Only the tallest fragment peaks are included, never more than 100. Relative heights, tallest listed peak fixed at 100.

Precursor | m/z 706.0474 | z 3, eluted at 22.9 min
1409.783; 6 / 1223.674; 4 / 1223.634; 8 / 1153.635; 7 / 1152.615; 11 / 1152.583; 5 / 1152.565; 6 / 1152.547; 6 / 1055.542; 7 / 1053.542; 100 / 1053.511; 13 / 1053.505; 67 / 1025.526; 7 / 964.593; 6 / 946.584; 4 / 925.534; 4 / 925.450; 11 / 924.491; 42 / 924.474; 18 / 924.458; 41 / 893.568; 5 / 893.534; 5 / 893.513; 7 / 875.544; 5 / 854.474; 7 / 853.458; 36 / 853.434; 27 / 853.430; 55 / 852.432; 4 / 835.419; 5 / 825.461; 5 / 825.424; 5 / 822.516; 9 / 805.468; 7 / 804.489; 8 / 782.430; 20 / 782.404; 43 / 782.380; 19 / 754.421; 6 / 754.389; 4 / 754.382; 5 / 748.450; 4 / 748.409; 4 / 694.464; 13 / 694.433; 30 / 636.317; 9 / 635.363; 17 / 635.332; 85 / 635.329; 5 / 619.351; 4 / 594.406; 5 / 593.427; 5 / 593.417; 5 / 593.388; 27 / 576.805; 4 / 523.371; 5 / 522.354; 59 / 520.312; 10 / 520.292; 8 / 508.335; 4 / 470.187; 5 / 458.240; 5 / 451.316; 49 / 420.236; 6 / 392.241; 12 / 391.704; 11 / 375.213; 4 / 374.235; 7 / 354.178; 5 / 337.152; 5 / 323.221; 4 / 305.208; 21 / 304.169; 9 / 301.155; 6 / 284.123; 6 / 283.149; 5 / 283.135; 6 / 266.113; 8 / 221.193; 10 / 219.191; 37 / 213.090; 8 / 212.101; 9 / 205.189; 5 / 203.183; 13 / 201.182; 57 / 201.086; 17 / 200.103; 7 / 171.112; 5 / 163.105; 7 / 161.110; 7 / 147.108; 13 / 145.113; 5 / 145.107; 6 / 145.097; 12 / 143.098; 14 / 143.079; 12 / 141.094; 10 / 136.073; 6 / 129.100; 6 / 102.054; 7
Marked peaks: y1 451.316, y2 522.354, y3 593.388, y4 694.433, y6 893.534, b1 392.241, b2 520.312, b3 635.329, b4 782.404, b5 853.434, b6 924.474, b7 1053.511, b8 1152.583, b9 1223.634, y5-H2O 804.489, y5-NH3 805.468, b5-H2O 835.419, Imm-E 102.054
Candidate: [iTRAQ8plex]-SQDFAAEVAAQTAAK[iTRAQ8plex] (prob. 99%)
Chemical formula: C78[13C]14H150N24[15N]2O30
Precursor error: -10.3 ppm
Intensity explained: 24%
Backbone bonds with an ion: 13 of 14
Protein match: Elongation factor Ts, mitochondrial (EFTS, A0A444YZQ9)
Species: Arachis hypogaea
Measured neutral mass: 2115.120 Da
Stretches of unproven order: A10-Q11

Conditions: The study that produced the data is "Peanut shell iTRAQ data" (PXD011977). Species: Arachis hypogaea. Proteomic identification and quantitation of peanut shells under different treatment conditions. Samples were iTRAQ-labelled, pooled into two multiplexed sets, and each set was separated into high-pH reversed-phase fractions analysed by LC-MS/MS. Cleaved with trypsin. Mass spectrometer: TripleTOF 5600.